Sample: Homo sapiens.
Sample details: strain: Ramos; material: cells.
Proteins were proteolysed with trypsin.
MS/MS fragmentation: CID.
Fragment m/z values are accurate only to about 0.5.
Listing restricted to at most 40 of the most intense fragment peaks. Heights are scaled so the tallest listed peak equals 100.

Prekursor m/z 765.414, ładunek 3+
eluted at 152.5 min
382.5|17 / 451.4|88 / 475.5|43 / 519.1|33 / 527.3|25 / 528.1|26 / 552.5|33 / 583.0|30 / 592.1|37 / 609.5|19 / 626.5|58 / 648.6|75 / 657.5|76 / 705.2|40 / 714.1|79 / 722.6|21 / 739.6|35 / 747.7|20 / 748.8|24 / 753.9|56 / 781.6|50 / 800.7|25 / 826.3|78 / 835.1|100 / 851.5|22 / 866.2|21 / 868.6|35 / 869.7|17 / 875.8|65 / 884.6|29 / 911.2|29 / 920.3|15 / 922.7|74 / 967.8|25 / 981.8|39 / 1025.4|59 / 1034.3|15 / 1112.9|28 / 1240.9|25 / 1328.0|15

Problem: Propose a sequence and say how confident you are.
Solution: NLDLAVLELMQSSVDNTK(+304.21) - secure, 99%

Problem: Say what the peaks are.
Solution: 835.1 -> y12^2+, 451.4 -> y1, 714.1 -> y10^2+, 657.5 -> y9^2+, 922.7 -> b17^2+, 626.5 -> b6, 781.6 -> y4, 981.8 -> b9, 592.1 -> y8^2+, 739.6 -> b7, 868.6 -> b8, 552.5 -> y2, 884.6 -> y13^2+, 911.2 -> y14-18^2+, 1112.9 -> b10, 528.1 -> y7^2+, 527.3 -> b5, 1240.9 -> b11, 967.8 -> y15-18^2+ or y6, 748.8 -> b14-18^2+, 851.5 -> b8-17, 722.6 -> b7-17, 609.5 -> b6-17, 869.7 -> b8 M+1, 920.3 -> y14^2+, 1034.3 -> y16^2+

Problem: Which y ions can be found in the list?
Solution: y1, y2, y4, y7, y8, y9, y10, y12, y13, y14 and y16.

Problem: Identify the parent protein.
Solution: DNA-dependent protein kinase catalytic subunit (PRKDC, P78527), residues 1574 to 1591.

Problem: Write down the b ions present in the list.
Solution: b5, b6, b7, b8, b9, b10, b11 and b17.

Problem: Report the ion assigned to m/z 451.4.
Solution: What appears at m/z 451.4 is y1, namely the last residue (K), charge 1+.